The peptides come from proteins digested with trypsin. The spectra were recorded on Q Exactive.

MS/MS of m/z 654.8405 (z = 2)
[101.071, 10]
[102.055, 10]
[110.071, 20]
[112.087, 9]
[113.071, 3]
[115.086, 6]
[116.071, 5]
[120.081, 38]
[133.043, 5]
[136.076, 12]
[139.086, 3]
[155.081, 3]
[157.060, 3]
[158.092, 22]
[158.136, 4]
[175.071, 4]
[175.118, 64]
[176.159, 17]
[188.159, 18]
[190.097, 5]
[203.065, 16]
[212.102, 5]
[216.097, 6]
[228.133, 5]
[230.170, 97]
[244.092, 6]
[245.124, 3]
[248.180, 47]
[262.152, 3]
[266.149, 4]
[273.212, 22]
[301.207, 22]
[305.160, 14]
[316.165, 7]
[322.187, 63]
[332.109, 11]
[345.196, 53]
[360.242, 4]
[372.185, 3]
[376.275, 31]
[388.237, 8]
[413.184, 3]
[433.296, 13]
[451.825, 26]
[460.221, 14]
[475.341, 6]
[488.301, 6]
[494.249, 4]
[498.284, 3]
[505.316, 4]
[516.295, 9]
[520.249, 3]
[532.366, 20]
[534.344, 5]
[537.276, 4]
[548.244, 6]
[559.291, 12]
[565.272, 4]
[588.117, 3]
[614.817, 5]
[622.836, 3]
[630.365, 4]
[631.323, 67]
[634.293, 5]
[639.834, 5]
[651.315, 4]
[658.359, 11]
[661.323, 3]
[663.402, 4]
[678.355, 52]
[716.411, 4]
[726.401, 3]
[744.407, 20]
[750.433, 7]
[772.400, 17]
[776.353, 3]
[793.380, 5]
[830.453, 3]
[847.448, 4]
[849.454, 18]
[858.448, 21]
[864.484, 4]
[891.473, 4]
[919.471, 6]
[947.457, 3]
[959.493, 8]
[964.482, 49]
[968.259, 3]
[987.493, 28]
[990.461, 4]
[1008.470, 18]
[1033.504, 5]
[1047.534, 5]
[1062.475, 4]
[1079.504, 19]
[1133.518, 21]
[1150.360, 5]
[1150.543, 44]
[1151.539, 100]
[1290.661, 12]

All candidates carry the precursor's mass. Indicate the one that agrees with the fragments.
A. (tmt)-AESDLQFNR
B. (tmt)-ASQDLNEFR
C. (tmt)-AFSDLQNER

(tmt)-ASQDLNEFR (B).

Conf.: firm
Assigned peaks: [(230.170, "tag ion"), (631.323, "b4"), (175.118, "y1"), (322.187, "y2"), (678.355, "y5"), (120.081, "imm. F"), (987.493, "b7"), (273.212, "a1"), (301.207, "b1"), (158.092, "y1-NH3"), (858.448, "b6"), (744.407, "b5"), (1008.470, "y8"), (305.160, "y2-NH3"), (101.071, "imm. Q"), (102.055, "imm. E"), (112.087, "imm. R-NH3"), (516.295, "b3"), (388.237, "b2"), (959.493, "a7"), (488.301, "a3"), (548.244, "y4-NH3"), (793.380, "y6"), (990.461, "y8-H2O"), (716.411, "a5"), (565.272, "y4"), (360.242, "a2"), (661.323, "y5-NH3"), (726.401, "b5-H2O"), (776.353, "y6-NH3"), (498.284, "b3-H2O"), (830.453, "a6")]